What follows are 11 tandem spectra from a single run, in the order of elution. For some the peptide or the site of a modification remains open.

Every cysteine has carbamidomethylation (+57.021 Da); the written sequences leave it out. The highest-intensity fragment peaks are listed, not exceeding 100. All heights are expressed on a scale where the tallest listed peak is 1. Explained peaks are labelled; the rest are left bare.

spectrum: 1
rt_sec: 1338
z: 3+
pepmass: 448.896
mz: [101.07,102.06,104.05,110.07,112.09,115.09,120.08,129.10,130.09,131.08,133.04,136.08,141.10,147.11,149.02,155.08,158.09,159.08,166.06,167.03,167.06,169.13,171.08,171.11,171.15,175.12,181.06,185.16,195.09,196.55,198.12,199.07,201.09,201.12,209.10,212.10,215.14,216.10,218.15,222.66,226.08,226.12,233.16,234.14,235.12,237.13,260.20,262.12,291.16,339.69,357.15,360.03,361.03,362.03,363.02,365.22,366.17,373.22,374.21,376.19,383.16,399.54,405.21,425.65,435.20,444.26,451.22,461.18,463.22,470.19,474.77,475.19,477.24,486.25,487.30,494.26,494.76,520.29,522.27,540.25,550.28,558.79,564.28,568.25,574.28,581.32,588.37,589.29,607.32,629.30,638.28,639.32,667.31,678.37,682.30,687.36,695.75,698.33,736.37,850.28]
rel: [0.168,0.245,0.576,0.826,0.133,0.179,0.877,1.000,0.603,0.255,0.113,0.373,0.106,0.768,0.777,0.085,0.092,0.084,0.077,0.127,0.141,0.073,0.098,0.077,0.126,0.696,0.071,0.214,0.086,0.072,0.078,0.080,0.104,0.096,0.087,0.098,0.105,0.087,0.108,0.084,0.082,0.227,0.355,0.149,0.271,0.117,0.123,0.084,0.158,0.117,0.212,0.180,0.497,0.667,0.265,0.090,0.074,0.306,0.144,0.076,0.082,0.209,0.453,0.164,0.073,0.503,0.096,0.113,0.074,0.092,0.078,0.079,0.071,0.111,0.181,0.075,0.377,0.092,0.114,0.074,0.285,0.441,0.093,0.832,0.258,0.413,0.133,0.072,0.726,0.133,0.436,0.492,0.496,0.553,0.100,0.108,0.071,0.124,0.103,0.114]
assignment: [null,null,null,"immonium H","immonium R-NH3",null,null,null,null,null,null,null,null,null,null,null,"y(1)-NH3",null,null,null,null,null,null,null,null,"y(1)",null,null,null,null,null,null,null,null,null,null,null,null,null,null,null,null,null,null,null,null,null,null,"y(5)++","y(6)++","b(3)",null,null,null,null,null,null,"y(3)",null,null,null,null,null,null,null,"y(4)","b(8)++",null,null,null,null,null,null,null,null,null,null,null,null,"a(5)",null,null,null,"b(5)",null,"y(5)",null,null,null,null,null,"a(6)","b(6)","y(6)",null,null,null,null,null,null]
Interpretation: [Formyl]-GRDPNVPHAPTR, moderate

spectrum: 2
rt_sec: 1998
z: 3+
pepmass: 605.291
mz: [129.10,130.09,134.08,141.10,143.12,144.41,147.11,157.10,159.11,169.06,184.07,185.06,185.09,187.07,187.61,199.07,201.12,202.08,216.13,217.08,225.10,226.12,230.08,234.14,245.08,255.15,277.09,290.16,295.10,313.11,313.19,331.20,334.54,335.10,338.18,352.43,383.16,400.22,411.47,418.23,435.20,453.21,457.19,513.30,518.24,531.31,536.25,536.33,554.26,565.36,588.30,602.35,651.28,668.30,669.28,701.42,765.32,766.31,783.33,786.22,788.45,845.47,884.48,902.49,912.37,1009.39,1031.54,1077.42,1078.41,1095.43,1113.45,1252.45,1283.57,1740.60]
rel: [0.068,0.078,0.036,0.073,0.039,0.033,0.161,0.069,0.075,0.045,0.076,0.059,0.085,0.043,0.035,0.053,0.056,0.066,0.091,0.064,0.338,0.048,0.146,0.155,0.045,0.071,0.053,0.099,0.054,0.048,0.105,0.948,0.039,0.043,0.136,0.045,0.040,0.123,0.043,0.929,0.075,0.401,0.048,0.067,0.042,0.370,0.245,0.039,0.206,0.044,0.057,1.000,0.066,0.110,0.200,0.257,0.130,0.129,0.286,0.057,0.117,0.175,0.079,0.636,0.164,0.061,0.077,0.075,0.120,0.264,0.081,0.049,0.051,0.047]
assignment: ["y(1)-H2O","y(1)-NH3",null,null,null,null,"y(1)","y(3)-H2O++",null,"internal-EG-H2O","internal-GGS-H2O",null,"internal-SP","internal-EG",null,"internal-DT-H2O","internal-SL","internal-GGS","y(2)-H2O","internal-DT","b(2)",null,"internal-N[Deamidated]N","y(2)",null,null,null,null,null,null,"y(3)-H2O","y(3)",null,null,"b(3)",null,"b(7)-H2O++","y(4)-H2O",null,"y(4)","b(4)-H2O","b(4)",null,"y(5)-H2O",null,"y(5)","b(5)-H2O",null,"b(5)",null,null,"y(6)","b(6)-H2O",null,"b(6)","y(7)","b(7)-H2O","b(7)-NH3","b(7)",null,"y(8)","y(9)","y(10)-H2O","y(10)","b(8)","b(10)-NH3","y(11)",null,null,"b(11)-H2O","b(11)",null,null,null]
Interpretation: HSLDTN[Deamidated]NEGGSVAISPSK, high; alternatively HSLDTNN[Deamidated]EGGSVAISPSK, very low
Chemical formula: C74H120N22O31
Explained intensity: 84%
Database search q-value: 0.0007
Residues the ladder does not order: H1-S2

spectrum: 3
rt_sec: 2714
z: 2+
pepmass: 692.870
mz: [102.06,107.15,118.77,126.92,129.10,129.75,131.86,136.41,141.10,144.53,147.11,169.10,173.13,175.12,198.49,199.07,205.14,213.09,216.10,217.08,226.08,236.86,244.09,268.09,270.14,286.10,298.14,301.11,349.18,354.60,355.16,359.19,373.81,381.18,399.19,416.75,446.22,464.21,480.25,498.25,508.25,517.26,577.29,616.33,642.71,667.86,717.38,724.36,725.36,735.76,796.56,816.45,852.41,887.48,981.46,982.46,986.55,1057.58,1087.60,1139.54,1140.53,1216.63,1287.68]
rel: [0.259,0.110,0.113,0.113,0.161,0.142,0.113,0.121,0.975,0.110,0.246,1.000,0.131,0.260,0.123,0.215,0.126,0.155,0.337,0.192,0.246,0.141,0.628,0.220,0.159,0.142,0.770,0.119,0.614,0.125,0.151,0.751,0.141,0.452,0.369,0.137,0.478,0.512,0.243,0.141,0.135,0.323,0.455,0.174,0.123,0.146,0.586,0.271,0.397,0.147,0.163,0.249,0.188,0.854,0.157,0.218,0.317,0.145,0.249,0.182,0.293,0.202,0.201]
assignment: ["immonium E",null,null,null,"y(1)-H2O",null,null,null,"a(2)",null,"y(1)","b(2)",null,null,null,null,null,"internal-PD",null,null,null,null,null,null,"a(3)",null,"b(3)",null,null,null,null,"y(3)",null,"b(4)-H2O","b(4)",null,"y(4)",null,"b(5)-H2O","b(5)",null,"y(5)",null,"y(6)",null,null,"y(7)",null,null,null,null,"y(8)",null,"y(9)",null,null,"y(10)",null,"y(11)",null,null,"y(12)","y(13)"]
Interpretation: PAETVAVTVASPDK, very high
Chemical formula: C60H101N15O22
Explained intensity: 53%
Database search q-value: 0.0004
Residues the ladder does not order: P12-D13

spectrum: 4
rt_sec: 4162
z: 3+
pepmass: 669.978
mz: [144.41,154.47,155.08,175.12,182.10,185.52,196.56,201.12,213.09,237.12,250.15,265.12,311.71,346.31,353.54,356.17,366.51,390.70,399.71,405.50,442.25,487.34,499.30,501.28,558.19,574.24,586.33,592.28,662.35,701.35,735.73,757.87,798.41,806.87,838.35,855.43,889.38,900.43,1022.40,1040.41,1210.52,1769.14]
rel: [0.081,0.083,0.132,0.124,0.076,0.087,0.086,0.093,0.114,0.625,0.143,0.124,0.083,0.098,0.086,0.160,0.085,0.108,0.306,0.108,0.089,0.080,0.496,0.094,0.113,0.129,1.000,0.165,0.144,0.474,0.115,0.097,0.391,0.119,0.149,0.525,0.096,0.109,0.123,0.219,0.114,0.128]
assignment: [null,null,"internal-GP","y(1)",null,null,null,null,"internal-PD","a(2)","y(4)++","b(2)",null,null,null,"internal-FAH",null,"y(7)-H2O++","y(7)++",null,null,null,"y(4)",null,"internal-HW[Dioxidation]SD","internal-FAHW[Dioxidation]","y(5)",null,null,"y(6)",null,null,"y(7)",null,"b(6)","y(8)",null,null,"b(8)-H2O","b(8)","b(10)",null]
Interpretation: TYFAHW[Dioxidation]SDLGPDSPQVR, high
Chemical formula: C90H126N24O29
Explained intensity: 72%
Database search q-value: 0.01
Residues the ladder does not order: T1-Y2, F3-W6, S7-D8, P14-V16

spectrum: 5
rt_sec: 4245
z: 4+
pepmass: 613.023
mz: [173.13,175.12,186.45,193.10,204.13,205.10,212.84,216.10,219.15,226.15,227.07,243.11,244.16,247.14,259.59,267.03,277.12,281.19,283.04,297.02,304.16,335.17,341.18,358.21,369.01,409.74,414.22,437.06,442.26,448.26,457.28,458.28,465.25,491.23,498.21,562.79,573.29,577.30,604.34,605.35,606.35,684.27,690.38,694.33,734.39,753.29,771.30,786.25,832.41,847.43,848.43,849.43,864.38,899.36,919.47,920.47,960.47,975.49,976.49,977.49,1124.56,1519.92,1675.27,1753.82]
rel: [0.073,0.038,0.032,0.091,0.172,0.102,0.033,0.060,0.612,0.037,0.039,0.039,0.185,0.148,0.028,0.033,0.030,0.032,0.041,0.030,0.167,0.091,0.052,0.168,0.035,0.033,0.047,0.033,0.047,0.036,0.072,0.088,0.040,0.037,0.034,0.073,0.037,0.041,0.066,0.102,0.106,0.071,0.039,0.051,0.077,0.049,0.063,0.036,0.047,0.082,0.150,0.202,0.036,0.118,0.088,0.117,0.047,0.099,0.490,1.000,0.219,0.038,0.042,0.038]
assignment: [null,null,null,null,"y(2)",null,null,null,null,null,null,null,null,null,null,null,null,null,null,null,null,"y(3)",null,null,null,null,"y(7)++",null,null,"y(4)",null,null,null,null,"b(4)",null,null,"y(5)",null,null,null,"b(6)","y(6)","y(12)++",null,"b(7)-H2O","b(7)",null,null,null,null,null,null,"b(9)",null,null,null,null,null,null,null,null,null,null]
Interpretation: SSWHDASAGYNETDTHLEIMGK, high
Chemical formula: C104H153N29O38S
Explained intensity: 13%
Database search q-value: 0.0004
Residues the ladder does not order: S1-H4, D5-A6, A8-G9, N11-T15, G21-K22

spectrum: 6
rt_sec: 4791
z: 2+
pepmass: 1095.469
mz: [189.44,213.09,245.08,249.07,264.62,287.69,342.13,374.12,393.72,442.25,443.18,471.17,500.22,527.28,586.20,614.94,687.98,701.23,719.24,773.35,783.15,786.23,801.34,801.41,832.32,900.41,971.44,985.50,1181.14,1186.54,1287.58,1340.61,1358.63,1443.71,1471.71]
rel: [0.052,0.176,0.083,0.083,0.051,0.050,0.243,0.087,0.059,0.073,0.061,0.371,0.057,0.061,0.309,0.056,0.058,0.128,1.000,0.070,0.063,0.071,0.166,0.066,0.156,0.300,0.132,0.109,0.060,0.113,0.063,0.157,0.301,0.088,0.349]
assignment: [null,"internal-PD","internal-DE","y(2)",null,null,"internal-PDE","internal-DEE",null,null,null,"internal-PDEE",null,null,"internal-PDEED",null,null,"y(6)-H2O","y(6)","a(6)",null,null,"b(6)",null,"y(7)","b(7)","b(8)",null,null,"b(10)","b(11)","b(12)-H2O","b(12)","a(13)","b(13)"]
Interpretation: YEEELHVASQTALPDEEDD, high
Chemical formula: C92H136N22O40
Explained intensity: 82%
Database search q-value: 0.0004
Residues the ladder does not order: Y1-H6, S9-Q10, P14-E17

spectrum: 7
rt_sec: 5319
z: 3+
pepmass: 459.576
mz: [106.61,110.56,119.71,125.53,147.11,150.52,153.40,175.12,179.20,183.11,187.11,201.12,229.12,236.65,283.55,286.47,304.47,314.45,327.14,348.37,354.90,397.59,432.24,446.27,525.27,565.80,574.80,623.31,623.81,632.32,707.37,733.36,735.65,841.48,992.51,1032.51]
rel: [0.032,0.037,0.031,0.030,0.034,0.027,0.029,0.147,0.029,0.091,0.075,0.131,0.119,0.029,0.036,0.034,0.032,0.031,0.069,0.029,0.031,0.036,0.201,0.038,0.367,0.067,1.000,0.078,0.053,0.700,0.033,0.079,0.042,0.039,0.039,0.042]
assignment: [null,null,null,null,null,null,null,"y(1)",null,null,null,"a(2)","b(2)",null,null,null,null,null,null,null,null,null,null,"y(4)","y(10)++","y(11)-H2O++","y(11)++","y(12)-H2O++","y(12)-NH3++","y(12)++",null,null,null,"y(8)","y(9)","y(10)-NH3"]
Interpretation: IDVGEIGPQALSR plus a sodium ion in place of a proton (+21.982 Da), site not determined, high

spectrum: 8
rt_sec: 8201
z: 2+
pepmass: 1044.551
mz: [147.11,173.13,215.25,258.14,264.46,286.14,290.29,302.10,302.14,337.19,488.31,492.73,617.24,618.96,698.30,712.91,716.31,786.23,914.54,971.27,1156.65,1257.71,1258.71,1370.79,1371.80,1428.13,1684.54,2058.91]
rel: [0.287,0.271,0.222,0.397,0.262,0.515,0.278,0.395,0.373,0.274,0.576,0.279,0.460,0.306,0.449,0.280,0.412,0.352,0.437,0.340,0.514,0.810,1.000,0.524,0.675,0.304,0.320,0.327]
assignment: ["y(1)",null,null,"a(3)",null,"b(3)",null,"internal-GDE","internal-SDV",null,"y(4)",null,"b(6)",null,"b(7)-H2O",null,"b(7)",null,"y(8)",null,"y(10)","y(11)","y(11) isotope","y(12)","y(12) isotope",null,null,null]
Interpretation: LGDESDVITLEVNNVLVEK isolated at M+2, high
Chemical formula: C90H152N22O34
Explained intensity: 67%
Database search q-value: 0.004
Residues the ladder does not order: L1-D3, E4-D6, L10-E11, V12-V15, L16-E18

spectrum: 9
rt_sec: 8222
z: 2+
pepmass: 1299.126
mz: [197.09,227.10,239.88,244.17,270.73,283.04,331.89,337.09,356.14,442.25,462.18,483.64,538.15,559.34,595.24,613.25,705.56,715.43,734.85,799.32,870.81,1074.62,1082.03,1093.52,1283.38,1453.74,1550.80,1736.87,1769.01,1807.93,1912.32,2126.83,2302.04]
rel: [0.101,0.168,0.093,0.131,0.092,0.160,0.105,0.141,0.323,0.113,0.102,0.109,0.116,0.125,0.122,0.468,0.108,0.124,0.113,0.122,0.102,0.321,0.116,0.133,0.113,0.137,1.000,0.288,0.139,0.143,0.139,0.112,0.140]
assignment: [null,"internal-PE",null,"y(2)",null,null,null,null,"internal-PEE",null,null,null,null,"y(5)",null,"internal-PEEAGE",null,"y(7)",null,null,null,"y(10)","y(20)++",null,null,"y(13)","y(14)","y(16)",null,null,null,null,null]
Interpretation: FTWPEEAGEPDYTPVYGVTLTPK, high
Chemical formula: C122H173N25O38
Explained intensity: 55%
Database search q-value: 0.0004
Residues the ladder does not order: F1-W3, P4-A7, G8-E9, D11-T13, P14-Y16, G17-V18, T19-T21, P22-K23

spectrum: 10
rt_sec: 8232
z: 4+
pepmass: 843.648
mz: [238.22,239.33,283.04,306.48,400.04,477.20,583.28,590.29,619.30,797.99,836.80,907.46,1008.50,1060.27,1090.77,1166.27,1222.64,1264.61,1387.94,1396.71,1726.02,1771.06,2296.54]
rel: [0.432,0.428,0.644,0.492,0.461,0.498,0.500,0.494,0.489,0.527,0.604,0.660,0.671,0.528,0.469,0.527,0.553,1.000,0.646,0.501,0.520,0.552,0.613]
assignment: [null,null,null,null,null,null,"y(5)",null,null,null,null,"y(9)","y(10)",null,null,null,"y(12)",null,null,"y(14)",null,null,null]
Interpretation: GILNN[Deamidated]GHSFQVDFVDDTDSSTLTGGPISGTYR, low; alternatively GILN[Deamidated]NGHSFQVDFVDDTDSSTLTGGPISGTYR, very low

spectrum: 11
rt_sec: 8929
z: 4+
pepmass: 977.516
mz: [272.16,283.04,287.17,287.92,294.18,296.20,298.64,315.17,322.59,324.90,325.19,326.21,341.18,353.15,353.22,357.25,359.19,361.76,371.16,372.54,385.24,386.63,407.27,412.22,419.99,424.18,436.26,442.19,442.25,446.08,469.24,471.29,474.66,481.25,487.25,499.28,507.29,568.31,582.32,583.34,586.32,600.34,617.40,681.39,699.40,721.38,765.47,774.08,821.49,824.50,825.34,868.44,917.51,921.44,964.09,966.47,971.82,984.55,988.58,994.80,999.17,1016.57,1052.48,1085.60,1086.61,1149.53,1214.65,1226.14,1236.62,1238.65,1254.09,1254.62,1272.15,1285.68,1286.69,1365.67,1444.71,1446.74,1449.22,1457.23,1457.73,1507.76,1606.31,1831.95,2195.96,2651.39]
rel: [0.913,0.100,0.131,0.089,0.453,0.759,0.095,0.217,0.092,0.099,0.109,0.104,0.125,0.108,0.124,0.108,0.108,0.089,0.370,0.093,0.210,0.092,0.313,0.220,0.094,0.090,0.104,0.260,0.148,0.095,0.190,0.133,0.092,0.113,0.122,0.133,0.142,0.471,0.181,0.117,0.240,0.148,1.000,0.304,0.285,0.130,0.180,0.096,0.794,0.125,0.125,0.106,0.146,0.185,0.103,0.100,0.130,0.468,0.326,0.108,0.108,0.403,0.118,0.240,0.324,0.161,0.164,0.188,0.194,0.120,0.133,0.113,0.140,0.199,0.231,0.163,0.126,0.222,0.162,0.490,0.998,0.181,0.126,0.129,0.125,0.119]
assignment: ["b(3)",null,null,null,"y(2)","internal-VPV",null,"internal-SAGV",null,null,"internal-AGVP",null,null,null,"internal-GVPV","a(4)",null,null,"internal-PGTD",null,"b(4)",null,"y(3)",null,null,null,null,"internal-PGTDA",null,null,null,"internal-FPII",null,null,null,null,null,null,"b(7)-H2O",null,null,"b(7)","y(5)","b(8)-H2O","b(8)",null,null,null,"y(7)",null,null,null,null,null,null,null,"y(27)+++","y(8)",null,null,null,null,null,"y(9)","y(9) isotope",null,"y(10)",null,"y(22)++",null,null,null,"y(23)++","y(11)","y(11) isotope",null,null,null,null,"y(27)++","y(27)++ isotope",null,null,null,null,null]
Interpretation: SLAISAGVPVVPGTDAPIASLHEAQAFAETYGFPIIFK with a sodium ion in place of a proton (+21.982 Da) (unlocalised), low

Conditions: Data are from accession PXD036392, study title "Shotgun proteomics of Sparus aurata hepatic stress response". The sample analysed here came from Sparus aurata. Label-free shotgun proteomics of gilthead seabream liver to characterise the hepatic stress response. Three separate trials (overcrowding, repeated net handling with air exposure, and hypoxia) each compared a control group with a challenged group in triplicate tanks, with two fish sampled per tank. Conditions of this sample: material: liver; trial: overcrowding; time: 54 days. The peptides come from proteins digested with trypsin. Mass spectrometer: Q Exactive.